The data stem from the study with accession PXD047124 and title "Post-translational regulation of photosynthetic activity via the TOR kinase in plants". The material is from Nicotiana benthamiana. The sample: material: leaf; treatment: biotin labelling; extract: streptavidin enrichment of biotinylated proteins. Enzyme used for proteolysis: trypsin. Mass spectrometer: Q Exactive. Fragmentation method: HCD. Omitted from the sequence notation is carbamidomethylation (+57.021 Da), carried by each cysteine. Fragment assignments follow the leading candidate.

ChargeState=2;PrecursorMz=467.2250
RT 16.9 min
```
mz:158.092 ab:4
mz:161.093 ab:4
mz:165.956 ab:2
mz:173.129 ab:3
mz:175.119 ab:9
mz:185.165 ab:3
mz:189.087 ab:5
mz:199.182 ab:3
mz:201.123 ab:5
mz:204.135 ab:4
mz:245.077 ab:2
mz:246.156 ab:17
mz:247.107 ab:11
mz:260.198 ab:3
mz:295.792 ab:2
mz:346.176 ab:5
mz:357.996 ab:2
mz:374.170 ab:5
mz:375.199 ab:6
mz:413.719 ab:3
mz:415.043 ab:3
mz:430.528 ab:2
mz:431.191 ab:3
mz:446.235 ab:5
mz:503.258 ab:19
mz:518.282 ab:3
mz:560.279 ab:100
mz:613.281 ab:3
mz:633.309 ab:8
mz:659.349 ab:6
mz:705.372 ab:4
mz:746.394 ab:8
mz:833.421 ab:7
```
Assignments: 175.119 = y1, 446.235 = y4, 503.258 = y5, 560.279 = y6, 189.087 = b2, 374.170 = b4, 431.191 = b5, 158.092 = y1-NH3, 161.093 = a2
Peptide: TSQGGGPSSR
Assignment confidence: 95%
PTMs: none
Formula: C35H60N14O16
Error: +4.6 ppm
Explained intensity: 58%
Bonds covered: 5 of 9
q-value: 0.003
Measured neutral mass: 932.435 Da
Specificity: one end was not made by the enzyme
Residues the ladder does not order: T1-S2, Q3-G4, P7-S9